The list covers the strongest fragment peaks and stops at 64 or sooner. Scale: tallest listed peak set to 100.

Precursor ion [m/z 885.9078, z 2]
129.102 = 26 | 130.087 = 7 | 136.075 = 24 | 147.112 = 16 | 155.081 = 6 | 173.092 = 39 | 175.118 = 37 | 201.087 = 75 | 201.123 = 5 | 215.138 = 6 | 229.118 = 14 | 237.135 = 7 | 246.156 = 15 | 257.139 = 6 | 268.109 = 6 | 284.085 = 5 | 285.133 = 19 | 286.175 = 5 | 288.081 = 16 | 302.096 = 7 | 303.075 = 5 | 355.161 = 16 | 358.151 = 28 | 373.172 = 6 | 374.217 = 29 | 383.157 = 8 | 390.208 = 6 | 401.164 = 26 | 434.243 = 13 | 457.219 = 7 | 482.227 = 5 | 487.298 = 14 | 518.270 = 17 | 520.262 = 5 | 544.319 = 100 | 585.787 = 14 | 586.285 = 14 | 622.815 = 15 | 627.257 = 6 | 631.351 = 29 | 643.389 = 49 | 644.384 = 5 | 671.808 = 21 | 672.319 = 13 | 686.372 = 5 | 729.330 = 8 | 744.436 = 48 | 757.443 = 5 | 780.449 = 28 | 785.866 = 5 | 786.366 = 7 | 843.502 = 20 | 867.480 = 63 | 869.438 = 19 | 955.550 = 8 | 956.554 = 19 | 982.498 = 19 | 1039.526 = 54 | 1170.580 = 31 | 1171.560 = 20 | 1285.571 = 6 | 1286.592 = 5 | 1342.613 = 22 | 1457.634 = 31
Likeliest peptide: AEIDGDMGDSHVGLQAR
ID confidence: secure, 99%
Modified residues: none | Formula: C71H115N23O28S | Monoisotopic mass: 1769.8003 Da | Precursor error: +0.4 ppm | Matched intensity: 61% | Backbone bonds with an ion: 14 of 16 | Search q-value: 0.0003 | Precursor neutral mass: 1769.801 Da
Assignments: {"y1 +R": 175.12, "y2 +A": 246.16, "y3 +Q": 374.22, "y4 +L": 487.30, "y5 +G": 544.32, "y6 +V": 643.39, "y7 +H": 780.45, "y8 +S": 867.48, "y8++": 434.24, "y9 +D": 982.50, "y10 +G": 1039.53, "y10++": 520.26, "y11++ +M": 585.79, "y13 +GD": 1342.61, "y13++": 671.81, "y14 +D": 1457.63, "y14++": 729.33, "y15++ +I": 785.87, "b2 +AE": 201.09, "a2": 173.09, "a3": 286.18, "ID-CO internal": 201.12, "ID internal": 229.12, "HV internal": 237.14, "DGD internal": 288.08, "IDGD internal": 401.16, "y11++ M+1": 586.29, "y15++ M+1": 786.37}

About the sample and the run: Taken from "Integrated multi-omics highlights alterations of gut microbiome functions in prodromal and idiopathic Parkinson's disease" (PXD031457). Experimental condition: organism: human gut metagenome; material: feces. Protease: trypsin. Data were collected on Q Exactive HF.